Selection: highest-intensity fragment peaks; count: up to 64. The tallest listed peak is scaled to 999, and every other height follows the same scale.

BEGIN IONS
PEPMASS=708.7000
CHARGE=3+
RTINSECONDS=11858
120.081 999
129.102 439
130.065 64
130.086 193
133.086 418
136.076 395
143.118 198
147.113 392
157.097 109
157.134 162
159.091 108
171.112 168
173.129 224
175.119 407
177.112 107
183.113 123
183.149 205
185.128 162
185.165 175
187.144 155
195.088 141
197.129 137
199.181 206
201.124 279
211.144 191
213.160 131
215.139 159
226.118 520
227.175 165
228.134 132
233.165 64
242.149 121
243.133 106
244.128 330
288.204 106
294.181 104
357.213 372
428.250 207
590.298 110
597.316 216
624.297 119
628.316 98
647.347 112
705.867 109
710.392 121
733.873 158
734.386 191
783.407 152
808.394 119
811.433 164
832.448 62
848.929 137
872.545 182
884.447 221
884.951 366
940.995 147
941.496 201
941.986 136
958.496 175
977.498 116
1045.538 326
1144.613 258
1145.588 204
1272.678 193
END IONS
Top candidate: [Carbamyl]-SLLAMVGHQVSFTLHEGVR - 99%
Modified residues: carbamylation on the N-terminus | Elemental formula: C93H150N28O27S | Calculated mass: 2123.0946 Da | Precursor error: -7.7 ppm | Explained intensity: 59% | Backbone bonds with an ion: 13 of 18 | Measured neutral mass: 2123.078 Da | Stretches of unproven order: S1-L2, G7-H8, H15-V18
Explained peaks:
m/z 175.12: y1 +R
m/z 597.32: y5
m/z 710.39: y6 +L
m/z 811.43: y7 +T
m/z 958.50: y8 +F
m/z 1045.54: y9 +S
m/z 1144.61: y10 +V
m/z 1272.68: y11 +Q
m/z 733.87: y13++ +GH
m/z 783.41: y14++ +V
m/z 848.93: y15++ +M
m/z 884.45: y16++ +A
m/z 941.00: y17++ +L
m/z 244.13: b2 +[Carbamyl]-SL
m/z 357.21: b3 +L
m/z 428.25: b4 +A
m/z 941.50: y8-NH3
m/z 628.32: y11-NH3++
m/z 226.12: b2-H2O
m/z 129.10: internal VG-CO
m/z 157.10: internal VG
m/z 157.13: internal LA-CO
m/z 185.13: internal LA
m/z 187.14: internal TL-CO
m/z 195.09: internal GH
m/z 197.13: internal TL-H2O
m/z 199.18: internal LL-CO
m/z 215.14: internal TL
m/z 227.18: internal LL
m/z 228.13: internal QV
m/z 120.08: immonium F
m/z 884.95: y16++ isotope

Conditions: The sample comes from Homo sapiens. Recorded for this sample: run type: fraction series; strain: HEK293; material: cells; dose: 250 µg peptide; fraction: 05. Digestion protease: trypsin. Fragment ions were generated by HCD.